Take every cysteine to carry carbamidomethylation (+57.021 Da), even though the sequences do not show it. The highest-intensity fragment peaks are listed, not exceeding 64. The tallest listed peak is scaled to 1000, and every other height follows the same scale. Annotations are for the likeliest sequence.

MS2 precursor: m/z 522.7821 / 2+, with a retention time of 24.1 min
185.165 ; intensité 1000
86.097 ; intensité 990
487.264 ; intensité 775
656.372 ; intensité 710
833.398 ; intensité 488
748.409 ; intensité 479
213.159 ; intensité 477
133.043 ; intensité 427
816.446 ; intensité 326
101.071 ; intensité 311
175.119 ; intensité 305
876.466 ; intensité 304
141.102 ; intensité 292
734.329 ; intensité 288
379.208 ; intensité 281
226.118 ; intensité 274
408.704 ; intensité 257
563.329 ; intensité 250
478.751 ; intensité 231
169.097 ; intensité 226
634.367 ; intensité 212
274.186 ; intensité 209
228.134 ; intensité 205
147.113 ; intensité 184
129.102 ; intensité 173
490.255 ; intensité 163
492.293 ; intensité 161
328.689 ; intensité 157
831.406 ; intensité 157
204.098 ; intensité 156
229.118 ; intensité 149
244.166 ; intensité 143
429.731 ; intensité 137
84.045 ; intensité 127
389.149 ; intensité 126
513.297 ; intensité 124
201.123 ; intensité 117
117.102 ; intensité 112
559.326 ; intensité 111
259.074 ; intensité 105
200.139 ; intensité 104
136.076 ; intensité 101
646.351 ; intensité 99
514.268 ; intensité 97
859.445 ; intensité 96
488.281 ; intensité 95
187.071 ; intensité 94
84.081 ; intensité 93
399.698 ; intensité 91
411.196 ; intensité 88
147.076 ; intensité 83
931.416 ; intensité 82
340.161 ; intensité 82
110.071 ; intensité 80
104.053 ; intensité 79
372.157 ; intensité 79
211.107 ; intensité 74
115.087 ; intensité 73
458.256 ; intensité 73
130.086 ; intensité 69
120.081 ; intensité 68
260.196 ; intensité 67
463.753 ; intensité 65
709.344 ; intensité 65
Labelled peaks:
  175.12 y1
  379.21 y3
  492.29 y4
  563.33 y5
  634.37 y6
  748.41 y7
  876.47 y8
  487.26 y9(2+)
  169.10 b2
  411.20 b4
  859.45 y8-17
  478.75 y9-17(2+)
  141.10 a2
  514.27 parent-17(2+)
  340.16 int(PQN)
  84.05 imm Q-17
  86.10 imm L/I
  101.07 imm Q
  120.08 imm F
Leading candidate: APQNAAIGFR
Assignment confidence: very high
Modified residues: none
Monoisotopic mass: 1043.5512 Da
Precursor error: -1.5 ppm
Explained intensity: 39%
Backbone bonds with an ion: 8 of 9
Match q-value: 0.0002
Source protein: PCI domain-containing protein (PSYICH_LOCUS8796, A0A9P0CZE2)
Organism: Psylliodes chrysocephalus
Neutral mass: 1043.550 Da
Order not fixed by the main ion series: G8-F9

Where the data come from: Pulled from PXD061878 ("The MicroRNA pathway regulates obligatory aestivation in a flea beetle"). Sample species: Psylliodes chrysocephalus. Recorded for this sample: material: whole body, adult females (pool of 4). Enzyme used for proteolysis: trypsin. The measurements used Q Exactive as the mass spectrometer and HCD for fragmentation.